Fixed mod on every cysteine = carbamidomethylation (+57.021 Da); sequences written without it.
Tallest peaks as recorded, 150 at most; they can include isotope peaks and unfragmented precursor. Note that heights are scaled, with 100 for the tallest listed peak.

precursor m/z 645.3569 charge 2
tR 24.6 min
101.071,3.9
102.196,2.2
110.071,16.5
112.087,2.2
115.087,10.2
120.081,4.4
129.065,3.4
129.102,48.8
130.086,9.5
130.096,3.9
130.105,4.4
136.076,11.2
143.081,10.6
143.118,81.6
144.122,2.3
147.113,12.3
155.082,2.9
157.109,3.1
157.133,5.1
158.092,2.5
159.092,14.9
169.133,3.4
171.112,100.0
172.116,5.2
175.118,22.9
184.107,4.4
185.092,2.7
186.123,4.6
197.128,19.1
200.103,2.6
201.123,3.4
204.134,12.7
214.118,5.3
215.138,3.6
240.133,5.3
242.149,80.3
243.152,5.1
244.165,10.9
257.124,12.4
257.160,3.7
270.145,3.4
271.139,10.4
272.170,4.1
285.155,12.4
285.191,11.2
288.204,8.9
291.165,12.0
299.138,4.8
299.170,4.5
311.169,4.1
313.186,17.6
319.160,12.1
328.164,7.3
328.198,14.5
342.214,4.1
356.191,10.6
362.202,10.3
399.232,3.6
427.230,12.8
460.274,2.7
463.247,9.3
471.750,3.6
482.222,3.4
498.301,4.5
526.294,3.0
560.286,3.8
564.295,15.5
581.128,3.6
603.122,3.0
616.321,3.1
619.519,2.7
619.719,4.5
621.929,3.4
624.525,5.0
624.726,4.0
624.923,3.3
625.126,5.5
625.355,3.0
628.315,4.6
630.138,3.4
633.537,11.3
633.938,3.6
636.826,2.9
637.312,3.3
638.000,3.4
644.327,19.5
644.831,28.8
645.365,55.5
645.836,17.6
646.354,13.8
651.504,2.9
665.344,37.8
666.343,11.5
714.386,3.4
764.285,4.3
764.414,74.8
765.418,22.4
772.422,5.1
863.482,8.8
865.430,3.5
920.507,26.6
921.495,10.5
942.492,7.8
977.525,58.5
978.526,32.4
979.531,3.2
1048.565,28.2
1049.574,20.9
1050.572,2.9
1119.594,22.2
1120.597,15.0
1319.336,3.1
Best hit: AVAAGGVVTTTASGK
Posterior probability: 99%
Competing matches: none
Modifications: none | Monoisotopic mass: 1288.6987 Da | Precursor mass error: +0.4 ppm | Share of listed intensity explained: 65% | Protein match: Myc-associated zinc finger protein (MAZ, P56270) | Location: 259-273 | Measured neutral mass: 1288.699 Da
Fragment ions: 147.113: y1+; 204.134: y2+; 291.165: y3+; 362.202: y4+; 463.247: y5+; 564.295: y6+; 665.344: y7+; 764.414: y8+; 863.482: y9+; 920.507: y10+; 977.525: y11+; 1048.565: y12+; 1119.594: y13+; 171.112: b2+; 242.149: b3+; 313.186: b4+; 427.230: b6+; 526.294: b7+; 129.102: y1-H2O+; 130.086: y1-NH3+; 186.123: y2-H2O+; 143.118: a2+; 285.191: a4+; 399.232: a6+; 498.301: a7+; 101.071: int AG-CO; 115.087: int AA-CO; 129.065: int AG; 143.081: int AA; 200.103: int AAG; 201.123: int VT; 214.118: int GGV; 257.124: int AAGG; 285.155: int AGGV; 299.170: int VAAG; 130.105: y1-H2O+ iso1; 144.122: a2+ iso1; 172.116: b2+ iso1; 243.152: b3+ iso1; 666.343: y7+ iso1; 765.418: y8+ iso1; 978.526: y11+ iso1; 979.531: y11+ iso2; 1049.574: y12+ iso1; 1050.572: y12+ iso2; 1120.597: y13+ iso1

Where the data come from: The sample comes from Homo sapiens. Sample details: method: label-free. Precursor fragmentation: HCD.